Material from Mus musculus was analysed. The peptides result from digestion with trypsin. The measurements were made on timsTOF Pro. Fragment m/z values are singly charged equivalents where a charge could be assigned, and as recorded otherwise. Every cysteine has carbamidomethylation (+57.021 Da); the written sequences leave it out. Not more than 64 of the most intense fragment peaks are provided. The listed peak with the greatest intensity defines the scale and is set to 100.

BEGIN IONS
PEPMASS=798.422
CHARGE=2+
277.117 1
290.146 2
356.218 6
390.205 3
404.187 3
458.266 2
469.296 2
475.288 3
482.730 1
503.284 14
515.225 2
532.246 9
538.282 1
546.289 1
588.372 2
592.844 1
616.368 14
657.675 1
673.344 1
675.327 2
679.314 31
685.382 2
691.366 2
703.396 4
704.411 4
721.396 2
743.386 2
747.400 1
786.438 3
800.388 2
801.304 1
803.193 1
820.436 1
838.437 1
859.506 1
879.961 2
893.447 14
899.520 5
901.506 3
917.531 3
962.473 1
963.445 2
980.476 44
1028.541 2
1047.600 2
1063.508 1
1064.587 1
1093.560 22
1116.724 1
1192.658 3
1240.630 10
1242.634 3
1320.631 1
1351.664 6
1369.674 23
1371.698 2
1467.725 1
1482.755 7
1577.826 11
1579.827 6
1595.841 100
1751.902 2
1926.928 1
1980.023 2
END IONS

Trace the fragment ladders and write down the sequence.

The precursor's neutral mass is 1594.829 Da, given m/z 798.422 and charge 2+.

Take water plus a proton (19.018) as the start and read the y series from the C-terminus:
y2 290.146: +271.128 = a gap consistent with D + R
y3 404.187: +114.041 = N
y4 532.246: +128.059 = Q
y5 679.314: +147.068 = F
y ion 893.447: +214.133 = a gap consistent with L/I + T
y ion 980.476: +87.029 = S
y ion 1093.560: +113.084 = L/I
y ion 1240.630: +147.070 = F
y ion 1369.674: +129.044 = E
y ion 1482.755: +113.081 = L/I
What remains between the final y ion and the whole peptide (MH+)? 113.08 = L/I

b ladder from the N-terminus, baseline proton = 1.007:
b ion 356.218: +355.211 = a gap, left open
b ion 503.284: +147.066 = F
b ion 616.368: +113.084 = L/I
b ion 703.396: +87.028 = S
b ion 917.531: +214.135 = a gap consistent with L/I + T
b ion 1192.658: +275.127 = a gap consistent with F + Q, or K + M(+15.99)
From: last b ion; to: whole peptide (MH+ - H2O); difference: 385.17 = a gap, left open

Result: LLEFLS[gap 214.135]FQN[gap 271.128], incomplete where a mass is shown. I and L are not distinguished.

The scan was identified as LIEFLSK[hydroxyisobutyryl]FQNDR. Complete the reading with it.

K[hydroxyisobutyryl] weighs 214.132, for the gap of 214.135.
DR weighs 271.128, for the gap of 271.128.
The whole peptide comes to 1594.836 Da, against 1594.829 measured.

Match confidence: probable
Fragment ions: [(277.117, "internal-EF"), (290.146, "y(2)"), (356.218, "b(3)"), (404.187, "y(3)"), (475.288, "a(4)"), (503.284, "b(4)"), (515.225, "y(4)-NH3"), (532.246, "y(4)"), (538.282, "y(8)-H2O 2+"), (588.372, "a(5)"), (616.368, "b(5)"), (679.314, "y(5)"), (685.382, "b(6)-H2O"), (703.396, "b(6)"), (893.447, "y(6)"), (899.520, "b(7)-H2O"), (917.531, "b(7)"), (962.473, "y(7)-H2O"), (963.445, "y(7)-NH3"), (980.476, "y(7)"), (1093.560, "y(8)"), (1192.658, "b(9)"), (1240.630, "y(9)"), (1351.664, "y(10)-H2O"), (1369.674, "y(10)"), (1482.755, "y(11)"), (1595.841, "parent")]